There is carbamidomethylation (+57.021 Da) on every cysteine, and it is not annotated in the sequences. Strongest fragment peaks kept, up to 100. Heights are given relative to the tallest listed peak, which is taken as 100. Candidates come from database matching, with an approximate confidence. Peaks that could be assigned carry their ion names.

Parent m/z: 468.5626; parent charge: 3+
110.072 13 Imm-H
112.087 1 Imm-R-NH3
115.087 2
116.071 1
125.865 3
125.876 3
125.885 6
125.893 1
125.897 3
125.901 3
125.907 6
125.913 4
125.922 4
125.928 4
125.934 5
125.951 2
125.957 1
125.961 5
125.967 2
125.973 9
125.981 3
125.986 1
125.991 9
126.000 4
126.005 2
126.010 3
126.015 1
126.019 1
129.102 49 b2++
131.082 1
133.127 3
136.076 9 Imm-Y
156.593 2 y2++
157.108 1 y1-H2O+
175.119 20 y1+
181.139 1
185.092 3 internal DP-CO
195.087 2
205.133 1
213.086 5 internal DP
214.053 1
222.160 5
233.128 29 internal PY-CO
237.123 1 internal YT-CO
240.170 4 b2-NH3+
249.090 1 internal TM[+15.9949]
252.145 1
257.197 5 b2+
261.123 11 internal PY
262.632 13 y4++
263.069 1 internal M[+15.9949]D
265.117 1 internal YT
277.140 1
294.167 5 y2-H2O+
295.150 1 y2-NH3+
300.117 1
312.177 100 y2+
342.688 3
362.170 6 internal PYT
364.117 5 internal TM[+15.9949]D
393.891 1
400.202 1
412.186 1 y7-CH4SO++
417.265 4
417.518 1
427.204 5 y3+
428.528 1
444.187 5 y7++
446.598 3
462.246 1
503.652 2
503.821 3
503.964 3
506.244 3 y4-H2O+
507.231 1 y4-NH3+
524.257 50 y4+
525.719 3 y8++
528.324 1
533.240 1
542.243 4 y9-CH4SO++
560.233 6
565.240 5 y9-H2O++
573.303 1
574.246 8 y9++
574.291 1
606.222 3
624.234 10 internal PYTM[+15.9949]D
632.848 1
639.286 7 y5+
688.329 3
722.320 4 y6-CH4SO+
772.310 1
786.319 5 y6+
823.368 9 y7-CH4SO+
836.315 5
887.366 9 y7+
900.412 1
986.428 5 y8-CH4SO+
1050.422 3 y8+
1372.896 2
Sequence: KKPYTM[+15.9949]DPDHR
Chance of being right: 99%
Runners-up: none in contention
Intensity explained: 73%; Bonds covered: 9 of 10

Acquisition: The biological material was derived from Homo sapiens. Conditions of this sample: strain: Daudi; material: Burkitt lymphoma cells; extract: phosphotyrosine enrichment; method: Q Exactive LC-MS/MS. The proteins had been digested by trypsin. These are HCD spectra.